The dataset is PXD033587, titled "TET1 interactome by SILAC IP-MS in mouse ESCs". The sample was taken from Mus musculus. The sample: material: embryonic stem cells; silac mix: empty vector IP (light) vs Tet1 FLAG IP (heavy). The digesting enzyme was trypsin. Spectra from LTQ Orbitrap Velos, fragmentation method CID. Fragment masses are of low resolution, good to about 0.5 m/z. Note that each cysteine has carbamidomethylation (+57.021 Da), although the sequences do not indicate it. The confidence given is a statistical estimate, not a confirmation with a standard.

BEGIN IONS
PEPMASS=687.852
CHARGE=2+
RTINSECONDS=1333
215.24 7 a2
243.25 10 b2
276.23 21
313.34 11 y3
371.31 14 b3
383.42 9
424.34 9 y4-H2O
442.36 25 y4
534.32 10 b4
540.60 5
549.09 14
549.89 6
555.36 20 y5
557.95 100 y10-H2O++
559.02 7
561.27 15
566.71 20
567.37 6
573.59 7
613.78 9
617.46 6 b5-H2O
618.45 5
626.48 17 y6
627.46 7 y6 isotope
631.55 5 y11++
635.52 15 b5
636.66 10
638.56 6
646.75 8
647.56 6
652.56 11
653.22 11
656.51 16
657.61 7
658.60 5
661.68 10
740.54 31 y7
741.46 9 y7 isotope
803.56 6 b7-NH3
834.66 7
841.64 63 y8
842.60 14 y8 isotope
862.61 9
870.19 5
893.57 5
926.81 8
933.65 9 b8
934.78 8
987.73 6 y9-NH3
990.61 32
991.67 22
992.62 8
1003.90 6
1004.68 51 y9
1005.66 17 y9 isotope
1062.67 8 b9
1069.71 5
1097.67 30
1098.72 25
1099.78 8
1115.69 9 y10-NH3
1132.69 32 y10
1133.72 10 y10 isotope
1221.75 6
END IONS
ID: LEQYTNAIEGTK[Label:13C(6)15N(2)]
Chance of being right: 0.99
Modified residues: a heavy SILAC label on K12 | Chemical formula: C53[13C]6H95N13[15N]2O22 | Share of listed intensity explained: 57% | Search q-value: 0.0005 | Protein match: Caldesmon 1 (Cald1, E9QA15) | Protein positions: 654-665